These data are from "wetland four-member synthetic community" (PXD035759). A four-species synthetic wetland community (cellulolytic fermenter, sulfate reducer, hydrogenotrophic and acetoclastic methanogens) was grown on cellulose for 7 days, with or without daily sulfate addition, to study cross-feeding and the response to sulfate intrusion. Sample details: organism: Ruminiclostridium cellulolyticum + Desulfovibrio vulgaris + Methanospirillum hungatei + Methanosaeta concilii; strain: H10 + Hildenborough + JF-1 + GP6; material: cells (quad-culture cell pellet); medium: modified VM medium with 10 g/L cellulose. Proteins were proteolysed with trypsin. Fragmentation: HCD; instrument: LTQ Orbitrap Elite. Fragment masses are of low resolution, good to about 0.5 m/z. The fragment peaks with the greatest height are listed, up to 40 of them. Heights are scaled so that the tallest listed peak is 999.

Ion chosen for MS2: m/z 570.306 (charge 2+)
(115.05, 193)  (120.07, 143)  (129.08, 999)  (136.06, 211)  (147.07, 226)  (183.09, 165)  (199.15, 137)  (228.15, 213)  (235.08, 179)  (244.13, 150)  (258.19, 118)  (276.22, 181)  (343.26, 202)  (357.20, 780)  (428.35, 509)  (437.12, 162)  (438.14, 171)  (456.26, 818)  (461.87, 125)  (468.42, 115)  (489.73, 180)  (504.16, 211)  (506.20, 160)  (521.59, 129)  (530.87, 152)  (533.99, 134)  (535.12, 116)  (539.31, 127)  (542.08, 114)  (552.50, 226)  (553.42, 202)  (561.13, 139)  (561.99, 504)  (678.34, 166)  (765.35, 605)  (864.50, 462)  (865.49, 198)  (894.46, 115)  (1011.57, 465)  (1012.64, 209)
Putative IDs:
#1 KFVSSAANSTK: 99%
Modified residues: none; Chemical formula: C49H82N14O17; Theoretical neutral mass: 1138.5982 Da; Bonds covered: 5 of 10; Protein match: NLP/P60 protein (Ccel_1956, B8I3G1); Residues: 146-156; Precursor neutral mass: 1138.597 Da
Peak identities: 147.07 y1, 678.34 y7, 765.35 y8, 864.50 y9, 1011.57 y10, 506.20 y10++, 276.22 b2, 129.08 y1-H2O, 258.19 b2-H2O, 357.20 b3-H2O, 561.13 parent-H2O++, 120.07 immonium F, 865.49 y9 isotope, 1012.64 y10 isotope